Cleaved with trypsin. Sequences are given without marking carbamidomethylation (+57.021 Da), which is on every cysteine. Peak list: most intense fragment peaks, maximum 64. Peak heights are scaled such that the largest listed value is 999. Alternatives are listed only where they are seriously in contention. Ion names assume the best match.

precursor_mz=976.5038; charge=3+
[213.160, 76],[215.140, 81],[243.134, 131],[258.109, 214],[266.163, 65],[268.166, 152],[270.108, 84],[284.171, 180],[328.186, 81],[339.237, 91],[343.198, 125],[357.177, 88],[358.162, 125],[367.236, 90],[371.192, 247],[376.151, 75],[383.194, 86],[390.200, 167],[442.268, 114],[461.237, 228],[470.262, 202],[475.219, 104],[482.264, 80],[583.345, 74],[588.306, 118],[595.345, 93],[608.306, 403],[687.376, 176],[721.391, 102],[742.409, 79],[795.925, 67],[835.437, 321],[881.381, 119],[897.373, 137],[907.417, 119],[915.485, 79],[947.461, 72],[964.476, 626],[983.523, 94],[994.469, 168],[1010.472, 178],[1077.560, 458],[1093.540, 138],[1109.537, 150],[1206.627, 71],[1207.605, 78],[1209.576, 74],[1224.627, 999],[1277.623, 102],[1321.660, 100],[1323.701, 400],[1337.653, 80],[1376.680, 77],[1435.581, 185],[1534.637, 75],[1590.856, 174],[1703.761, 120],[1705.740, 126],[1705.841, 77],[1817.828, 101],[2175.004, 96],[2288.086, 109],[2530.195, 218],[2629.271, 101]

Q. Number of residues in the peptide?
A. 25 residues in total.

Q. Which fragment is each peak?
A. 390.20 is y3 +NEK; 461.24 is y4 +A; 608.31 is y5 +F; 721.39 is y6 +I; 835.44 is y7 +N; 964.48 is y8 +E; 1077.56 is y9 +I; 1224.63 is y10 +F; 1323.70 is y11 +V; 1590.86 is y14 +PGL; 1010.47 is b8; 1109.54 is b9 +V; 1337.65 is b11 +ID; 1206.63 is y10-H2O; 1207.61 is y10-NH3; 213.16 is internal-VL; 215.14 is internal-IE-CO; 243.13 is internal-IE; 268.17 is internal-PGL; 270.11 is internal-DPG; 328.19 is internal-VID; 357.18 is internal-IEN; 367.24 is internal-PGLV; 376.15 is internal-PDY; 383.19 is internal-IDPG; 470.26 is internal-IENI; 475.22 is internal-PDYV; 588.31 is internal-PDYVL; 687.38 is internal-PDYVLV

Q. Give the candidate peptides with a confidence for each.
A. FM(ox)QPDYVLVIDPGLVFIENIFANEK (prob. 99%)